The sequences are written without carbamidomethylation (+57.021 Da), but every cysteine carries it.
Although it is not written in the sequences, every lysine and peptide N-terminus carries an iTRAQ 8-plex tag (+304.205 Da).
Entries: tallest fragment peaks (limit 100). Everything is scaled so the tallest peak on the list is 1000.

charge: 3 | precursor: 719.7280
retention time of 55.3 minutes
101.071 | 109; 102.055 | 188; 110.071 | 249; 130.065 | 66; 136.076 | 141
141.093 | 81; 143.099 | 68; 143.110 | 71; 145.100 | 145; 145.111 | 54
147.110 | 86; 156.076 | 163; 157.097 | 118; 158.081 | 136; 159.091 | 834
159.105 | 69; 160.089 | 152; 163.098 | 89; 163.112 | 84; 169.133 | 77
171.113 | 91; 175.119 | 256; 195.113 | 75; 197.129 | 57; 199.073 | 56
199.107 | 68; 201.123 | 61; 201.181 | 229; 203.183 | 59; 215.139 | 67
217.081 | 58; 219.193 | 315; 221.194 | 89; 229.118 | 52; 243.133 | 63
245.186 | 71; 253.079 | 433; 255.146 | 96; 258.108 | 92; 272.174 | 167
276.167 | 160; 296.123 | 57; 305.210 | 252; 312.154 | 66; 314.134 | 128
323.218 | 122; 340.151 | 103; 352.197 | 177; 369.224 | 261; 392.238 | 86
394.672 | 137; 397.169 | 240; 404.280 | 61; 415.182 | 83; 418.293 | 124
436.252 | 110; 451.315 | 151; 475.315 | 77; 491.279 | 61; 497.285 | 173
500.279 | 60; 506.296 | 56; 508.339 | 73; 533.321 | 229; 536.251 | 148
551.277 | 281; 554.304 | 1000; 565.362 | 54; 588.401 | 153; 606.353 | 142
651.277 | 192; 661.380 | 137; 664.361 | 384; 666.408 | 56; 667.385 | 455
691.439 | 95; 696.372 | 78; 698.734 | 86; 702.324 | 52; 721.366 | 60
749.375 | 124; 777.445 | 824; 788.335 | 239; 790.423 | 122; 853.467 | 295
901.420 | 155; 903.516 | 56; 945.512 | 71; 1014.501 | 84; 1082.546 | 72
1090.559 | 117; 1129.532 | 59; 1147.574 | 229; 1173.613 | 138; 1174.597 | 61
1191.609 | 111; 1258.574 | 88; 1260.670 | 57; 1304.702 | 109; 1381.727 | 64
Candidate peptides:
  MDLLPTDTLWIGGAPPR, 99%
Calculated mass: 2156.1607 Da; Cleavages seen: 13 of 16; Source protein: Laminin subunit alpha-1 (C7M84_018410, A0A3R7MLL1); Residues: 806-822; Species: Penaeus vannamei; Order taken from the database: P5-D7, G13-A14
Interpreted peaks: y1 = 175.12; y2 = 272.17; y3 = 369.22; y5 = 497.29; y6 = 554.30; y7 = 667.39; y8 = 853.47; b1 = 436.25; b2 = 551.28; b3 = 664.36; b4 = 777.45; b7 = 1090.56; b8 = 1191.61; b9 = 1304.70; y2-17 = 255.15; y3-17 = 352.20; b8-18 = 1173.61; internal-PTD-18 = 296.12; internal-PTD = 314.13; internal-PTDT = 415.18; imm W = 159.09; intact tag = 305.21

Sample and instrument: Source organism: Penaeus vannamei. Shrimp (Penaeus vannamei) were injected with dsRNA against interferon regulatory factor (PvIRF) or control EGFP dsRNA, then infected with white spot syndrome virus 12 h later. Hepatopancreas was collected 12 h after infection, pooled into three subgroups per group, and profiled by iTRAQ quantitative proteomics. Sample details: material: hepatopancreas; treatment: white spot syndrome virus infection; time: 12 h post infection. The enzyme used for digestion was trypsin. Mass spectrometer: Q Exactive HF.